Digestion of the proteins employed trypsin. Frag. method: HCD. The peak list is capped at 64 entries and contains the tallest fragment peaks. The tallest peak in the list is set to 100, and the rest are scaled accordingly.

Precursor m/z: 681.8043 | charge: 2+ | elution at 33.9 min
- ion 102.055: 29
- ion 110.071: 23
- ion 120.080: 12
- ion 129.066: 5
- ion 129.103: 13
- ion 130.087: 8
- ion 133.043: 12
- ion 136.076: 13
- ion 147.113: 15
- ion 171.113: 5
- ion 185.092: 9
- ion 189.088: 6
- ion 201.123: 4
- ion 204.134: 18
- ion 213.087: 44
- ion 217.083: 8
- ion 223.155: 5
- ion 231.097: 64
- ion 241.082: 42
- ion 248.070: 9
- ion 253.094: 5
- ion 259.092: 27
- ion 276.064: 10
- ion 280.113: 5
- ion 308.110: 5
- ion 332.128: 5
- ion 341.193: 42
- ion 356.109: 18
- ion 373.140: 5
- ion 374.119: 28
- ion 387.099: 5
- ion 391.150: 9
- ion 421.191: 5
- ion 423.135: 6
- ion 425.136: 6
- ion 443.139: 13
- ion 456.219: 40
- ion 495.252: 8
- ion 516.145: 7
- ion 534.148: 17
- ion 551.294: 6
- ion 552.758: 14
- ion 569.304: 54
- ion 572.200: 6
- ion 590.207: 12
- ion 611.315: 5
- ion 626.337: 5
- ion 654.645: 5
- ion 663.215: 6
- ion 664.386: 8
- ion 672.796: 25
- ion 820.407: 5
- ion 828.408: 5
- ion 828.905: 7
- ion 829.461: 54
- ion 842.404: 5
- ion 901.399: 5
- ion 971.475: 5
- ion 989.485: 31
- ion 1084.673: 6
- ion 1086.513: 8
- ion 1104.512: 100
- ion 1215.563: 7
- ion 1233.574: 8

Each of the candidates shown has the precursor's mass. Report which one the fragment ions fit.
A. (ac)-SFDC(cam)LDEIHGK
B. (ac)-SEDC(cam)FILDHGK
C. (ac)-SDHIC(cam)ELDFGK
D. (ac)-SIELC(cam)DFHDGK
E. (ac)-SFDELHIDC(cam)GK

B, sequence (ac)-SEDC(cam)FILDHGK. Series b and y, matched ions: 5 for A, 13 for B, 3 for C, 4 for D and 5 for E.

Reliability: 0.99
Annotation: 102.06 = a1 | 110.07 = imm(H) | 120.08 = imm(F) | 129.10 = y1-H2O | 130.09 = y1-NH3 | 133.04 = imm(C(cam)) | 147.11 = y1 | 204.13 = y2 | 231.10 = a2 | 241.08 = b2-H2O | 248.07 = internal DC(cam)-CO | 253.09 = internal DH | 259.09 = b2 | 276.06 = internal DC(cam) | 341.19 = y3 | 356.11 = b3-H2O | 374.12 = b3 | 421.19 = internal C(cam)FI | 423.14 = internal DC(cam)F | 456.22 = y4 | 495.25 = y8++ | 534.15 = b4 | 551.29 = y5-H2O | 552.76 = y9++ | 569.30 = y5 | 672.80 = parent-H2O++ | 829.46 = y7 | 971.48 = y8-H2O | 989.49 = y8 | 1104.51 = y9